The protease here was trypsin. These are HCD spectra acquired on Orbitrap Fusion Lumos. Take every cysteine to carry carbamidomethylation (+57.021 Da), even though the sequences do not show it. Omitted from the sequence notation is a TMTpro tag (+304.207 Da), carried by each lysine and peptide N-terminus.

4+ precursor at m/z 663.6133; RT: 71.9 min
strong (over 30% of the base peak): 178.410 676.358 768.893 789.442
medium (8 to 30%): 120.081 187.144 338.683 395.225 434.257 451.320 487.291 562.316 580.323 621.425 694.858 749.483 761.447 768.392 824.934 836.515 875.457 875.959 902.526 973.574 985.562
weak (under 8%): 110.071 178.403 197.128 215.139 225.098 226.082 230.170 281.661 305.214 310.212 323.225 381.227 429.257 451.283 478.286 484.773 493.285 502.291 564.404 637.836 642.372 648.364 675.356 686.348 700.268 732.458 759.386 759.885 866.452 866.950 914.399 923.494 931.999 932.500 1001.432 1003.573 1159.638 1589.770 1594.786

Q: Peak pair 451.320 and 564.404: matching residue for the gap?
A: The step is 113.084; leucine or isoleucine (L/I) has residue mass 113.084 and matches it.

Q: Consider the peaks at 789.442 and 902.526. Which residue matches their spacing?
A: The interval measures 113.084 and matches leucine or isoleucine (L/I), residue mass 113.084.

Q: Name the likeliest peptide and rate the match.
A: EQNLITLFNDGEHSQGLK
Probability correct: 99%

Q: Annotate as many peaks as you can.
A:
ion	m/z
b_3	676.358
b_4	789.442
y_11 2+ 13C	768.893
y_13 2+ 13C	875.959
y_11 2+	768.392
b_2	562.316
y_1	451.320
y_13 2+	875.457
y_5	836.515
y_3	621.425
y_10 2+	694.858
b_1	434.257
y_6 2+	487.291
int IT-CO	187.144
y_12 2+	824.934
y_4	749.483
y_6	973.574
y_8 2+	580.323
b_6-H2O	985.562
b_5	902.526
a_4	761.447
imm F	120.081
int IT	215.139
y_14 2+ 13C	932.500
y_13-NH3 2+	866.950
y_9 2+	637.836
a_3	648.364
y_11-NH3 2+	759.885
intact tag	305.214
y_14 2+	931.999
y_2	564.404
imm H	110.071
b_6	1003.573
y_13-H2O 2+	866.452
y_11-H2O 2+	759.386
y_6-H2O 2+	478.286
y_4-NH3	732.458
y_10-NH3 2+	686.348
int IT-H2O	197.128
y_8	1159.638
y_14-NH3 2+	923.494
int HS	225.098